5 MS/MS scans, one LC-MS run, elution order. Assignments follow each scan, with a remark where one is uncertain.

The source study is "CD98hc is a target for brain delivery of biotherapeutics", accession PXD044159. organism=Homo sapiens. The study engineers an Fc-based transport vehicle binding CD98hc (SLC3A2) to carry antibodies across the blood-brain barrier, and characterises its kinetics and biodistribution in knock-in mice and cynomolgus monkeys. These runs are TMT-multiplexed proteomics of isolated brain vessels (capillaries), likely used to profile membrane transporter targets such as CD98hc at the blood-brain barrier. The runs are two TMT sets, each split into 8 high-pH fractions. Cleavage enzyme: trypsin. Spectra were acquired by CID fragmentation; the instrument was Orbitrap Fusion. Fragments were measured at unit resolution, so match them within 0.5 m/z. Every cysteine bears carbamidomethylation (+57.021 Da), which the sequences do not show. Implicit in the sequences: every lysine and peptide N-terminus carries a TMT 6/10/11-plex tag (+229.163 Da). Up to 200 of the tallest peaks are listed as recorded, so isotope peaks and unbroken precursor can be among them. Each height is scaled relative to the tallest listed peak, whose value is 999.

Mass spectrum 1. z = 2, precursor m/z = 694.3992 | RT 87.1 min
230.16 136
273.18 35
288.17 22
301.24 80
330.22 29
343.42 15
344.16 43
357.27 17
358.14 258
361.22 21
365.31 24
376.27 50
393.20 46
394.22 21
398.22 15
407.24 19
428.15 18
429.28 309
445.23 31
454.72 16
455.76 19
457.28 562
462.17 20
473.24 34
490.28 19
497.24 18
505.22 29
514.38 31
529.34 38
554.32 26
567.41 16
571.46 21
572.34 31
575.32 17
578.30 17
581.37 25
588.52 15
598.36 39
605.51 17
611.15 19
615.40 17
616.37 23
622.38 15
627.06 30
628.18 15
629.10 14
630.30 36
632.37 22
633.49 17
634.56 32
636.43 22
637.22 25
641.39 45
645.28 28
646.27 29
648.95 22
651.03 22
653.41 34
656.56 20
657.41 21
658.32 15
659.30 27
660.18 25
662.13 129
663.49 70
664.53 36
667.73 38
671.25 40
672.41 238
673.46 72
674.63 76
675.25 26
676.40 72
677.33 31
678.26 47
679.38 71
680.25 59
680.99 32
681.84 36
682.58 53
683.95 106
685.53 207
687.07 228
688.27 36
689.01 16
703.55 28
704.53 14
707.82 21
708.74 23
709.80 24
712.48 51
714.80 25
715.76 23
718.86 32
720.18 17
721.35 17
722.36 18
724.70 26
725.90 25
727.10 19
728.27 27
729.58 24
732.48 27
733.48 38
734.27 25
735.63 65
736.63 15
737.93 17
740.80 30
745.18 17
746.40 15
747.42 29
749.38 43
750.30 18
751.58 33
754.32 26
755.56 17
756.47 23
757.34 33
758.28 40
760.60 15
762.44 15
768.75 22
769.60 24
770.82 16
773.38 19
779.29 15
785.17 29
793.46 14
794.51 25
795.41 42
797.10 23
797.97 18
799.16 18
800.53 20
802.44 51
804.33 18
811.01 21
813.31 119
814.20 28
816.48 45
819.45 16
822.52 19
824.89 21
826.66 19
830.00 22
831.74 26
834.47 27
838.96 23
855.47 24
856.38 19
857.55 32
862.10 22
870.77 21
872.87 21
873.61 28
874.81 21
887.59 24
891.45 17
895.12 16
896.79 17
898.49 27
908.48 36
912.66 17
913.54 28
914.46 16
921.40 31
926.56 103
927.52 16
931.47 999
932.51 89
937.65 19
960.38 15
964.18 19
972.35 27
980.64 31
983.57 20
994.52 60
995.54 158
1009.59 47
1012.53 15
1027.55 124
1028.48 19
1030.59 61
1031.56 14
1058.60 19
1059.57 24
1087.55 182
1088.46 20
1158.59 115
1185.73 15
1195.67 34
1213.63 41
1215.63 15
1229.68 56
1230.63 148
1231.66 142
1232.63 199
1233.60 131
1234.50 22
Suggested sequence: AGVPSATITWR
Estimated probability: 0.99
Not ruled out: -
Modifications: only the fixed ones
Elemental formula: C60[13C]4H103N16[15N]O17
Intensity explained: 40%
Precursor neutral mass: 1386.784 Da
Assigned peaks: 273.18 -> a1, 301.24 -> b1, 330.22 -> a2, 344.16 -> y2-NH3, 358.14 -> b2, 361.22 -> y2, 429.28 -> a3, 445.23 -> y3-NH3, 457.28 -> b3, 462.17 -> y3, 554.32 -> b4, 641.39 -> b5, 659.30 -> y5-NH3, 676.40 -> y5, 677.33 -> y5 isotope, 685.53 -> precursor-H2O 2+, 712.48 -> b6, 747.42 -> y6, 795.41 -> b7-H2O, 813.31 -> b7, 814.20 -> b7 isotope, 834.47 -> y7, 908.48 -> b8-H2O, 926.56 -> b8, 927.52 -> b8 isotope, 931.47 -> y8, 932.51 -> y8 isotope, 1009.59 -> b9-H2O, 1027.55 -> b9, 1028.48 -> b9 isotope, 1030.59 -> y9, 1031.56 -> y9 isotope, 1087.55 -> y10, 1088.46 -> y10 isotope, 1195.67 -> b10-H2O, 1213.63 -> b10

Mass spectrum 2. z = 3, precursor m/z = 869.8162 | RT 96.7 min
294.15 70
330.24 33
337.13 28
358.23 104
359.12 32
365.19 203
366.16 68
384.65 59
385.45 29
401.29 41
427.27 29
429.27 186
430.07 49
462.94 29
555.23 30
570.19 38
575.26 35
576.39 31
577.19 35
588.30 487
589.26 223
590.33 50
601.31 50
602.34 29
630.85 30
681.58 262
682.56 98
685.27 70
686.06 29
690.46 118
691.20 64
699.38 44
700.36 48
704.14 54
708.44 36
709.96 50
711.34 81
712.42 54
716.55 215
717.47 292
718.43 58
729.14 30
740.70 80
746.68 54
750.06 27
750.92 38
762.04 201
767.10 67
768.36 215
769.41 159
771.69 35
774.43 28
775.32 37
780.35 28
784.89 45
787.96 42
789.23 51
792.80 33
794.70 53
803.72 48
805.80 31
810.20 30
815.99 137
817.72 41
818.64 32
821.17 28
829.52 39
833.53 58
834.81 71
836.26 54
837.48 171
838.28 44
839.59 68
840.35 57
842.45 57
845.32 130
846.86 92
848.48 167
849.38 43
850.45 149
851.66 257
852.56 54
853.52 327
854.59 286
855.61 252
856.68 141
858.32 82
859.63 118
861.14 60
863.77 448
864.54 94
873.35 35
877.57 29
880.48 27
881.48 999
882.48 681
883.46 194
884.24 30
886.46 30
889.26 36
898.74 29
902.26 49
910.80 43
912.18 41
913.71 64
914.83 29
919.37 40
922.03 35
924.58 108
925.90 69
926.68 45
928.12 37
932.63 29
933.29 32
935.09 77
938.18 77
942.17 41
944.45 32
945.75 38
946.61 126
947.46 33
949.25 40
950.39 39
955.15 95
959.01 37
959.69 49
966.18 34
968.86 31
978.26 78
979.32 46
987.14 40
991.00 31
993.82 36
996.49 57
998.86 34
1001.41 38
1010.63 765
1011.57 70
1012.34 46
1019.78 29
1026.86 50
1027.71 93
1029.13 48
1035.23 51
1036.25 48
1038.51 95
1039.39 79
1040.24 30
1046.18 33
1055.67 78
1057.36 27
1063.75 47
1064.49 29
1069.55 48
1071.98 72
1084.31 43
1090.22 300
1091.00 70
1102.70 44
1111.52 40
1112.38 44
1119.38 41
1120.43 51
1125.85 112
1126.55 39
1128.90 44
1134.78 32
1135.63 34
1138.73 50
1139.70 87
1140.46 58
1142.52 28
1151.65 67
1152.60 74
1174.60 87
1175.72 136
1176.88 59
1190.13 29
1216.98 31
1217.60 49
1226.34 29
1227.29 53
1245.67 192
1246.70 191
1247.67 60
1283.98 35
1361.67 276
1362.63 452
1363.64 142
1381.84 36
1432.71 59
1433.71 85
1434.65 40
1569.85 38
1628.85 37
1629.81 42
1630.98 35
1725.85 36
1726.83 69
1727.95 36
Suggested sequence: QAPGQGLPPVAPILN[Deamidated]AHQPSTQR
Estimated probability: 0.85
Not ruled out: -
Modifications: deamidation on N15
Elemental formula: C112[13C]4H188N33[15N]O34
Intensity explained: 36%
Precursor neutral mass: 2606.427 Da
Assigned peaks: 330.24 -> a1, 358.23 -> b1, 359.12 -> b1 isotope, 401.29 -> a2, 429.27 -> b2, 430.07 -> b2 isotope, 588.30 -> y5, 589.26 -> y5 isotope, 711.34 -> b5, 717.47 -> y13 2+, 768.36 -> b6, 853.52 -> y7, 881.48 -> b7, 882.48 -> b7 isotope, 924.58 -> y8, 946.61 -> b17 2+, 1010.63 -> b18 2+, 1090.22 -> y21 2+, 1125.85 -> y22 2+, 1152.60 -> y10, 1174.60 -> b10, 1245.67 -> b11, 1362.63 -> y12, 1363.64 -> y12 isotope, 1433.71 -> y13, 1434.65 -> y13 isotope, 1629.81 -> y15, 1630.98 -> y15 isotope, 1726.83 -> y16, 1727.95 -> y16 isotope

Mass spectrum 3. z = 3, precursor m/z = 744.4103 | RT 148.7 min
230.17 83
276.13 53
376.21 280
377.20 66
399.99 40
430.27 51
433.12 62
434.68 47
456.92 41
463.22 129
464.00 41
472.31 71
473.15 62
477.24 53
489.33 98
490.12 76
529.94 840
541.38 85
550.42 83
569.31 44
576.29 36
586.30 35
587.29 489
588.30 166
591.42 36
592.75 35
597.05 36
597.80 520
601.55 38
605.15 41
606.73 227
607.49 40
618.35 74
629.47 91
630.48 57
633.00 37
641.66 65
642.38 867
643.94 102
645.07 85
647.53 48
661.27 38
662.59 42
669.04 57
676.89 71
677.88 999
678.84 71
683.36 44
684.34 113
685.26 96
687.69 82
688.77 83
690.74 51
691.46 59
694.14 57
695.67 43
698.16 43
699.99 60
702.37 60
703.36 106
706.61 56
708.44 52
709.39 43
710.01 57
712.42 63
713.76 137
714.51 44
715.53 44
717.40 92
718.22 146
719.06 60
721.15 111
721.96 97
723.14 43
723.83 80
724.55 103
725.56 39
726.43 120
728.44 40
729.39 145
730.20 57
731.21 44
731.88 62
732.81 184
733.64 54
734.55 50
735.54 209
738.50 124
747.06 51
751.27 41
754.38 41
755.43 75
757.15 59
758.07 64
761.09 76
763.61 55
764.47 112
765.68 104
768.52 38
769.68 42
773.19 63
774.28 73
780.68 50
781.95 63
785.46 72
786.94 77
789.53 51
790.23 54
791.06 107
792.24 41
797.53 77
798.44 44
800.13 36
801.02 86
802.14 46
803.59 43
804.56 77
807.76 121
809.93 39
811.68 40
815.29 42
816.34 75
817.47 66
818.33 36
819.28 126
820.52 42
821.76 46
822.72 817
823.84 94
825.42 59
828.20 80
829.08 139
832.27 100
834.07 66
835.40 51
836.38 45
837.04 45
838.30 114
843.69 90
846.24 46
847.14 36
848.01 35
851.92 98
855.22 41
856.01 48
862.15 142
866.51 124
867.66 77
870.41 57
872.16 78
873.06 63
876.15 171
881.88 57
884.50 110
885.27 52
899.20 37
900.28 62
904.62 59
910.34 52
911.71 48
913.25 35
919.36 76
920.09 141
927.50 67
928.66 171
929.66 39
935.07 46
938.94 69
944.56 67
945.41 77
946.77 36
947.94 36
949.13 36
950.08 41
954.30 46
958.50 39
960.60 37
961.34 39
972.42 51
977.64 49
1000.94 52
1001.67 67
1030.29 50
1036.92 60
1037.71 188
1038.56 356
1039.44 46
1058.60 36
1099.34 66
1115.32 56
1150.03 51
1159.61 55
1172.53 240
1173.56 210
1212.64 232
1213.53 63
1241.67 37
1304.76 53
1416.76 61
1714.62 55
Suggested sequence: YYQLFLDSLRDPNK with an M+1 precursor
Estimated probability: 0.45
Not ruled out: YYQ[Deamidated]LFLDSLRDPNK (0.25)
A deamidated peptide is hard to tell from a heavier isotope of the unmodified one.
Precursor neutral mass: 2230.209 Da (M+1 peak)
Assigned peaks (first sequence): 376.21 -> y1, 377.20 -> y1 isotope, 529.94 -> y7 2+, 587.29 -> y3 or y8 2+, 643.94 -> y9 2+, 677.88 -> b9-H2O 2+, 684.34 -> b3, 702.37 -> y4, 717.40 -> y10 2+, 822.72 -> b11 2+, 829.08 -> y12-H2O 2+, 838.30 -> y12 2+, 862.15 -> b12-H2O 2+, 944.56 -> b5, 1058.60 -> y7, 1172.53 -> b7

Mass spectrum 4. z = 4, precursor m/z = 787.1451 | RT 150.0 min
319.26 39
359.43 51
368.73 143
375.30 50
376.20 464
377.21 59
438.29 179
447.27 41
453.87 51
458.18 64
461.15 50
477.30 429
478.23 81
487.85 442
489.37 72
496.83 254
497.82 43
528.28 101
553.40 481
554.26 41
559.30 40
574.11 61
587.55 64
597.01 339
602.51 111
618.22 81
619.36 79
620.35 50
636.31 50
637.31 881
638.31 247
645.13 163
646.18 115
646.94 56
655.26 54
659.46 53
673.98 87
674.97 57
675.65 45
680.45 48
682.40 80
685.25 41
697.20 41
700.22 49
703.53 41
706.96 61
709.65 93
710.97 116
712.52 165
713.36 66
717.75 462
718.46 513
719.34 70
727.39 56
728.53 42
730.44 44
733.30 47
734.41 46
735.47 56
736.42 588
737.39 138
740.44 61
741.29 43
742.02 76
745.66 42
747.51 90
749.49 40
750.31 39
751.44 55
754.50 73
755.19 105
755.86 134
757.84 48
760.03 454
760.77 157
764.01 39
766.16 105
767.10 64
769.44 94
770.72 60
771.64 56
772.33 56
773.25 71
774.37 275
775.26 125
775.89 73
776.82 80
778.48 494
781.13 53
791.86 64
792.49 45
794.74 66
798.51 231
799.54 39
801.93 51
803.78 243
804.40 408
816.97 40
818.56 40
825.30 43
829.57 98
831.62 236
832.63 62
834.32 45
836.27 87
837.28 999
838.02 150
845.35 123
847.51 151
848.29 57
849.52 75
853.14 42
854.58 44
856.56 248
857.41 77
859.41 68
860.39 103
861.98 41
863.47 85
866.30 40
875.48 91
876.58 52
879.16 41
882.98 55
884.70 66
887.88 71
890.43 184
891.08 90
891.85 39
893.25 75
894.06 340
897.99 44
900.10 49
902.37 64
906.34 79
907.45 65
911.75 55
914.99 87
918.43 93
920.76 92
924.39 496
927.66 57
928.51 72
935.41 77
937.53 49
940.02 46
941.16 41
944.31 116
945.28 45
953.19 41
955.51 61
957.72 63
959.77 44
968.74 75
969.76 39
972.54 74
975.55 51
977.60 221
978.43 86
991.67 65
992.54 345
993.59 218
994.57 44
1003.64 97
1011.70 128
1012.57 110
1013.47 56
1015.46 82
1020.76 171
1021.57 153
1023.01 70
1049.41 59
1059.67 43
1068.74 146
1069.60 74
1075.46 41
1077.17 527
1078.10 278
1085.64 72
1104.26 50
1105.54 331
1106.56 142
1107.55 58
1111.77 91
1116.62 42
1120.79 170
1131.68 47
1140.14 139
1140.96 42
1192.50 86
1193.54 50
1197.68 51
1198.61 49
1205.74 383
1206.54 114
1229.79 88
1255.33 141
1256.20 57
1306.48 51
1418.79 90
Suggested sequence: TGPCFTVISNQMCQGQ[Deamidated]LSGIVCTK
Estimated probability: 0.45
Not ruled out: TGPCFTVISNQMCQ[Deamidated]GQLSGIVCTK (0.40)
The peaks do not settle the modification site.
Precursor neutral mass: 3144.551 Da
Assigned peaks (first sequence): 368.73 -> y4 2+, 376.20 -> y1, 377.21 -> y1 isotope, 477.30 -> y2, 478.23 -> y2 isotope, 637.31 -> y3, 638.31 -> y3 isotope, 710.97 -> y11 2+, 736.42 -> y4, 737.39 -> y4 isotope, 774.37 -> b5-H2O or b12-H2O 2+, 849.52 -> y5, 856.56 -> y13 2+, 863.47 -> b13 2+, 918.43 -> b14-H2O 2+, 920.76 -> y14 2+, 977.60 -> y15 2+, 992.54 -> b7, 1020.76 -> b16 2+ or y16 2+, 1077.17 -> b17 2+, 1105.54 -> b8, 1120.79 -> b18 2+, 1140.14 -> b19-H2O 2+, 1192.50 -> b9, 1193.54 -> b9 isotope, 1205.74 -> b20 2+, 1255.33 -> b21 2+

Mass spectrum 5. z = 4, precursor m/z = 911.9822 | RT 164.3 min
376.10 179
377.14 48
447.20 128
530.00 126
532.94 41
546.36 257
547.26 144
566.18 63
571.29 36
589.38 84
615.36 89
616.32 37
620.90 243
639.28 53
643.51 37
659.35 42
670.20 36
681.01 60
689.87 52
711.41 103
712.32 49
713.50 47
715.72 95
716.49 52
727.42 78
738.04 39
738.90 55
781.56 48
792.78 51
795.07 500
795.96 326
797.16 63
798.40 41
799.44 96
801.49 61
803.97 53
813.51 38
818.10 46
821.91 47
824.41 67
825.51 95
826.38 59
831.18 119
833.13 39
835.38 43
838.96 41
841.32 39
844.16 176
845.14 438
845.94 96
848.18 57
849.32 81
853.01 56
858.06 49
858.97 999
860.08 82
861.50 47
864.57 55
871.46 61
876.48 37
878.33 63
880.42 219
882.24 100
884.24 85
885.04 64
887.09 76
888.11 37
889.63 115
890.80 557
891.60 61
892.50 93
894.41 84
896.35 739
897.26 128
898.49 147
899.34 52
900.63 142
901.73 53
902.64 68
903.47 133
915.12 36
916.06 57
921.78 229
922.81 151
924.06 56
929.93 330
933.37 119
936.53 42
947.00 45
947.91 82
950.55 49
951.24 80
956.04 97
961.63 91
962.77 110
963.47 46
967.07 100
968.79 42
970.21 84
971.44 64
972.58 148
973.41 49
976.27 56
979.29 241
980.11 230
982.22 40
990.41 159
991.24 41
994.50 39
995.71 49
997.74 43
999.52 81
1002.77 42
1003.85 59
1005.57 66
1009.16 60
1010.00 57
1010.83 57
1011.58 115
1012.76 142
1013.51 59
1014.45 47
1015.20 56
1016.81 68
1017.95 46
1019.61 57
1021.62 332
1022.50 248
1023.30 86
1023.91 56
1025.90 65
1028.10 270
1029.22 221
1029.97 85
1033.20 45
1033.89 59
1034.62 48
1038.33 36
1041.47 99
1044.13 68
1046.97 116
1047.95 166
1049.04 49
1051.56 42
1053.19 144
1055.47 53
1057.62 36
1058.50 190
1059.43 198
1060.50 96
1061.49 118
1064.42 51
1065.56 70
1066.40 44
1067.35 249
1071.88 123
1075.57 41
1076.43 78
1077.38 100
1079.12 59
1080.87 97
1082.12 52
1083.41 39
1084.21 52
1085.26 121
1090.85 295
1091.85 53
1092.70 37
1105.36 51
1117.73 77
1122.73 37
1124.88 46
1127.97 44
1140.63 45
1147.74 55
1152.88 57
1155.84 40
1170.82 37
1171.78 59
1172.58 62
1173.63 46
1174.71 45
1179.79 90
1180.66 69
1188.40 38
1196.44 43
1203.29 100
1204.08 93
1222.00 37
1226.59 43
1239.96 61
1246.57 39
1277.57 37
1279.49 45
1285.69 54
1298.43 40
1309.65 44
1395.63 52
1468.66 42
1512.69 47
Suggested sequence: ANQAIQM[Oxidation]ACQNLVDPGSSPSQ[Deamidated]VLSAATIVAK
Estimated probability: 0.30
Not ruled out: ANQAIQMACQNLVDP[Oxidation]GSSPSQVLSAATIVAK with an M+1 precursor (0.15); ANQAIQM[Oxidation]ACQNLVDPGSSPSQVLSAATIVAK with an M+1 precursor (0.10); AN[Deamidated]QAIQM[Oxidation]ACQNLVDPGSSPSQVLSAATIVAK (0.10)
Precursor neutral mass: 3643.900 Da
Assigned peaks (first sequence): 376.10 -> y1, 377.14 -> y1 isotope, 447.20 -> y2, 546.36 -> y3, 727.42 -> b5, 795.07 -> b12 2+, 845.14 -> y15 2+, 902.64 -> y7, 972.58 -> y8-NH3, 973.41 -> y8-NH3 isotope, 979.29 -> b16 2+ or y18 2+